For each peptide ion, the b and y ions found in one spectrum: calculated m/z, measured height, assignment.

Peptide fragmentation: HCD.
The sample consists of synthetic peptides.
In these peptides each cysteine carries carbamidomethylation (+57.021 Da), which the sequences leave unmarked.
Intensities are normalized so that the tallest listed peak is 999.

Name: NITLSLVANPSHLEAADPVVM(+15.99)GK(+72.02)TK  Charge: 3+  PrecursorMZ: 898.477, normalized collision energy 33
147.113 260 y1
228.134 501 b2
248.160 96 y2
329.182 207 b3
474.265 143 y8 2+
505.298 113 y4
652.333 158 y5
751.402 115 y6
884.451 241 y16 2+
941.472 83 y17 2+
947.523 410 y8
976.991 111 y18 2+
1026.525 87 y19 2+
1126.583 127 y21 2+
1133.587 89 y10
1204.624 108 y11
1233.649 223 y23 2+
1247.674 999 b12
1333.667 84 y12
1360.758 185 b13
1446.751 98 y13

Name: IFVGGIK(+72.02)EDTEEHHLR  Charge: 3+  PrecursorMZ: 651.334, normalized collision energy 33
175.119 422 y1
261.160 462 b2
288.203 130 y2
360.228 19 b3
417.250 17 b4
425.262 197 y3
461.230 24 y7 2+
474.271 10 b5
516.274 12 b9 2+
518.744 26 y8 2+
562.321 219 y4
583.265 62 y9 2+
683.323 338 y10 2+
691.363 126 y5
739.865 89 y11 2+
764.370 23 b13 2+
768.376 126 y12 2+
796.887 469 y13 2+
820.406 86 y6
846.421 999 y14 2+
919.955 43 y15 2+
921.454 215 y7
1036.481 298 y8
1165.523 470 y9
1365.639 218 y10
1592.766 17 y13

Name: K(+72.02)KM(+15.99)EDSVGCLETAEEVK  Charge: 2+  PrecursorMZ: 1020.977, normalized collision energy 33
147.113 488 y1
246.181 463 y2
329.218 426 b2
375.224 115 y3
476.254 132 b3
504.266 398 y4
575.304 368 y5
605.296 189 b4
676.351 579 y6
720.323 416 b5
805.394 198 y7
807.355 143 b6
906.424 447 b7
1078.509 999 y9
1135.530 151 y10

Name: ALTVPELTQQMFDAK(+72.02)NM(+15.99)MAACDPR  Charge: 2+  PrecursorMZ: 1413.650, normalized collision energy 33
175.119 121 y1
185.128 94 b2
272.172 999 y2
286.176 136 b3
482.297 13 b5

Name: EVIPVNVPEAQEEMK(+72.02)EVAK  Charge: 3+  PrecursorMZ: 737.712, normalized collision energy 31
147.113 596 y1
218.150 287 y2
229.118 999 b2
317.218 112 y3
342.202 160 b3
439.255 62 b4
446.261 449 y4
453.734 38 y7 2+
518.255 32 y8 2+
582.284 29 y9 2+
646.377 285 y5
652.366 29 b6
682.324 14 y11 2+
730.851 168 y12 2+
751.435 150 b7
777.417 289 y6
883.438 34 b15 2+
906.460 306 y7
935.467 175 y16 2+
977.530 39 b9
992.009 32 y17 2+
1035.503 263 y8
1163.561 47 y9
1176.626 16 b11
1234.598 88 y10
1305.668 20 b12
1460.694 298 y12
1559.762 16 y13
1673.805 21 y14

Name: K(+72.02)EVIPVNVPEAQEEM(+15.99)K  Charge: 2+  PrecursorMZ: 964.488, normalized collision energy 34
147.113 52 y1
294.148 30 y2
330.166 538 b2
429.234 999 b3
542.318 95 b4
552.233 32 y4
751.329 59 y6
977.424 391 y8
1076.493 52 y9
1190.536 90 y10
1386.657 368 y12
1499.741 32 y13

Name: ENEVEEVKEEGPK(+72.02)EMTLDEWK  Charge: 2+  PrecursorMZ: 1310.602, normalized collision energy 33
147.113 215 y1
244.093 452 b2
333.192 917 y2
373.135 999 b3
472.204 376 b4
577.262 467 y4
601.246 415 b5
690.346 415 y5
730.289 594 b6
791.393 437 y6
829.357 306 b7
922.434 471 y7
1051.476 329 y8
1086.495 280 b9
1215.538 286 b10

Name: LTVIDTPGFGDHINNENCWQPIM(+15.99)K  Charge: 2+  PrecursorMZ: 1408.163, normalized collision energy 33
147.113 57 y1
215.139 156 b2
294.148 480 y2
314.207 98 b3
407.232 94 y3
504.285 999 y4
542.318 50 b5
1253.616 69 b12
1366.700 59 b13

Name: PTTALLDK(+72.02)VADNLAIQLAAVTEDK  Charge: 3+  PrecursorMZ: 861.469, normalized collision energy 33
147.113 656 y1
199.108 200 b2
262.140 924 y2
300.155 307 b3
371.193 371 b4
391.182 452 y3
456.755 142 b8 2+
484.277 462 b5
492.230 815 y4
506.290 80 b9 2+
541.808 81 b10 2+
591.298 427 y5
597.361 458 b6
656.343 117 b12 2+
662.336 606 y6
712.388 341 b7
712.885 693 b13 2+
733.373 999 y7
748.404 108 b14 2+
846.457 911 y8
912.504 436 b8
974.515 648 y9
1011.572 359 b9
1082.609 160 b10
1087.599 581 y10
1158.636 661 y11
1197.636 220 b11
1271.721 107 y12
1311.679 277 b12
1424.763 118 b13

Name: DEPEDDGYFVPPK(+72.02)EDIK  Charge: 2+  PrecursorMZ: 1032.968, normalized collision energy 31
147.113 41 y1
245.077 30 b2
260.197 113 y2
342.130 122 b3
375.224 42 y3
471.172 16 b4
504.266 28 y4
586.199 15 b5
654.348 8 y10 2+
701.226 18 b6
704.383 17 y5
758.247 18 b7
801.435 73 y6
862.407 2 y14 2+
898.488 999 y7
903.373 3 b15 2+
910.933 10 y15 2+
921.311 46 b8
975.454 8 y16 2+
997.556 75 y8
1068.379 23 b9
1144.625 69 y9
1167.448 29 b10
1307.688 19 y10
1364.710 26 y11
1479.737 24 y12
1561.669 3 b13
1594.764 3 y13
1723.806 1 y14

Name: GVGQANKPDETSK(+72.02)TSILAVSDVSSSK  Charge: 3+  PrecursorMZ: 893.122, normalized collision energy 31
147.113 903 y1
161.092 18 y3 2+
234.145 55 y2
321.177 58 y3
408.209 301 y4
413.214 215 b5
434.220 170 b9 2+
507.277 101 y5
622.304 189 y6
709.336 548 y7
743.363 155 b14 2+
808.405 826 y8
867.432 88 b9
879.442 769 y9
992.526 999 y10
996.474 44 b10
1028.531 102 b20 2+
1097.522 162 b11
1184.554 113 b12
1192.642 135 y12
1572.750 52 b15

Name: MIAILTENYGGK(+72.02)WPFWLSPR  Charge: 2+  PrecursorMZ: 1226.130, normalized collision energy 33
175.119 222 y1
245.132 645 b2
272.172 343 y2
316.169 972 b3
359.204 468 y3
429.253 262 b4
472.288 252 y4
658.367 232 y5
886.470 57 b8
902.488 999 y7
1088.568 426 y8
1090.548 63 b18 2+
1288.684 75 y9
1345.705 159 y10
1402.727 532 y11
1565.790 191 y12
1679.833 180 y13
1808.875 105 y14
1909.923 190 y15

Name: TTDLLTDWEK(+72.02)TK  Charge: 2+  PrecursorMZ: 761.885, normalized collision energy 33
147.113 100 y1
203.103 183 b2
248.160 92 y2
318.130 730 b3
431.214 225 b4
448.277 317 y3
544.298 33 b5
577.319 205 y4
763.398 396 y5
878.425 346 y6
979.473 999 y7
1092.557 574 y8
1205.641 135 y9
1320.668 265 y10